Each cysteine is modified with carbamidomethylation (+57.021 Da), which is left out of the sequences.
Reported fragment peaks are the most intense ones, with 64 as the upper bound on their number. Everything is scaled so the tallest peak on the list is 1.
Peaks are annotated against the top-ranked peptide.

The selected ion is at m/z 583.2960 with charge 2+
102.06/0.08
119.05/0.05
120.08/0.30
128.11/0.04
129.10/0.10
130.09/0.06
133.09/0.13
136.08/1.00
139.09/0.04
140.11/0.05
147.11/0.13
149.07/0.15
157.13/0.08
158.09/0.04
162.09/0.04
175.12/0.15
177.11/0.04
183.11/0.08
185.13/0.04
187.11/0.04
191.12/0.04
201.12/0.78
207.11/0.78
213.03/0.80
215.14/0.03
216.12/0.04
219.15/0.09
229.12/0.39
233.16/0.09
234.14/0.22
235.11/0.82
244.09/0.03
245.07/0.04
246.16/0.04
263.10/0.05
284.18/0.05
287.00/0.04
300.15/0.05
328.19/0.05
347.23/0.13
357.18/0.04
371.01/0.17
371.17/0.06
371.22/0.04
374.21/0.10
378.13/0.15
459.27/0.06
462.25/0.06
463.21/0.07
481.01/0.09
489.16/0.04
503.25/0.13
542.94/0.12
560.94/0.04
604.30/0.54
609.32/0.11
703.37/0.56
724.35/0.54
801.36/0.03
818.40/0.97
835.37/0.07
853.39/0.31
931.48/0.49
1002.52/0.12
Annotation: 175.12 [y1 +R] | 246.16 [y2 +A] | 374.21 [y3 +Q] | 503.25 [y4 +E] | 604.30 [y5 +T] | 703.37 [y6 +V] | 818.40 [y7 +D] | 931.48 [y8 +I] | 1002.52 [y9 +A] | 235.11 [b2 +YA] | 463.21 [b4 +ID] | 158.09 [y1-NH3] | 357.18 [y3-NH3] | 207.11 [a2] | 157.13 [int. AI-CO] | 183.11 [int. VT-H2O] | 185.13 [int. AI] | 201.12 [int. VT] | 229.12 [int. ID] | 300.15 [int. AID] | 102.06 [E immonium] | 136.08 [Y immonium]
Peptide: YAIDVTEQAR
Confidence: 0.99
Competing matches: none in contention
Modified residues: none; Formula: C50H80N14O18; Monoisotopic mass: 1164.5775 Da; Matched intensity: 61%; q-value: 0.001; Source protein: Chaperone ATPase (DASC09_013090, A0AAV5QGY0)

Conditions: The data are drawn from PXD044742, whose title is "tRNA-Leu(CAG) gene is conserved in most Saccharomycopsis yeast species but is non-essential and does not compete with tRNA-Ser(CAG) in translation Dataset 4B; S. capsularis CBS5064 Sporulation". The sample under study is from Saccharomycopsis capsularis. The study asks whether the conserved tRNA-Leu(CAG) gene of Saccharomycopsis yeasts causes CUG codons to be read as leucine as well as serine, particularly in meiosis and sporulation genes. This dataset holds shotgun proteomics of sporulating Saccharomycopsis capsularis strain CBS 5064 cultures, searched for CUG-site amino acid identity. Sample details: strain: CBS 5064; material: cells; treatment: sporulation conditions; medium: YM agar; time: 24 days at 25 °C. enzyme=trypsin. Instrument of acquisition: Q Exactive. These are deconvoluted peaks, so an ion of higher charge, the precursor included, can appear at its 1+ m/z.